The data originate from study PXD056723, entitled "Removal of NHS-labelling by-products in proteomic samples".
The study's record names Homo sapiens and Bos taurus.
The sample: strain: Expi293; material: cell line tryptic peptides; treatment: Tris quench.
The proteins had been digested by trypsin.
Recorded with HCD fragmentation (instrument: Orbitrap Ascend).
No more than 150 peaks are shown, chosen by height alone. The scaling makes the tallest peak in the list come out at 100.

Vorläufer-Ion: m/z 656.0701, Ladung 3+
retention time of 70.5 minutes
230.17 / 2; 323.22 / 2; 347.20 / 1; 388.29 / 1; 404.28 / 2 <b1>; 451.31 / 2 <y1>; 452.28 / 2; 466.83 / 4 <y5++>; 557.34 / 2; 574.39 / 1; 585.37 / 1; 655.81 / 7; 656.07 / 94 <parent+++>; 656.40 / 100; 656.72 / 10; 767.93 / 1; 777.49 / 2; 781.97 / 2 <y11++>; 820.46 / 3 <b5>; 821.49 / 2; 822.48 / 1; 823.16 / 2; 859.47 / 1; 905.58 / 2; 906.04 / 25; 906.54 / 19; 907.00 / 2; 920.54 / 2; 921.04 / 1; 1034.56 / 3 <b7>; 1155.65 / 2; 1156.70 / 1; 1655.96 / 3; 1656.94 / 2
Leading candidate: [+304.2071]-VLSTDVDVILRK[+304.2071]
How sure: good, 90%
Bond coverage: 4 of 11
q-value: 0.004
Protein match: Palmitoyl-protein thioesterase ABHD10, mitochondrial (ABHD10, Q9NUJ1)
Protein positions: 264-275
Protein's organism: Homo sapiens
Precursor neutral mass: 1965.188 Da